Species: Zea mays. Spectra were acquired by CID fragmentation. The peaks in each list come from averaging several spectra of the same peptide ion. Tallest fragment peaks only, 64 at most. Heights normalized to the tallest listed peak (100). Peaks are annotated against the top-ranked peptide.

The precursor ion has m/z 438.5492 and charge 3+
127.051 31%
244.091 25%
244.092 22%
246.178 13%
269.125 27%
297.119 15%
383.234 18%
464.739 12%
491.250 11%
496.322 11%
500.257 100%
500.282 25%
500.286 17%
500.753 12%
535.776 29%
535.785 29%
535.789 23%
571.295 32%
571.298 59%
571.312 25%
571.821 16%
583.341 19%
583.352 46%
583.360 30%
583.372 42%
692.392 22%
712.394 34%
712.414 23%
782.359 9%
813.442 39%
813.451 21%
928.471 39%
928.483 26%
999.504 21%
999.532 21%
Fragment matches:
m/z 246.178: y2 +VK
m/z 383.234: y3 +H
m/z 496.322: y4 +L
m/z 583.360: y5 +S
m/z 712.394: y6 +E
m/z 813.451: y7 +T
m/z 928.471: y8 +D
m/z 464.739: y8^2
m/z 999.504: y9 +A
m/z 500.257: y9^2
m/z 535.776: y10^2 +A
m/z 571.295: y11^2 +A
m/z 244.092: b3 +GDA
m/z 491.250: y9-H2O^2
m/z 297.119: b4-H2O
m/z 500.753: y9^2 isotope
Best candidate: GDAAADTESLHVK
Confidence: 0.99
Monoisotopic mass: 1312.6259 Da; Bond coverage: 10 of 12; Order not fixed by the main ion series: G1-D2, V12-K13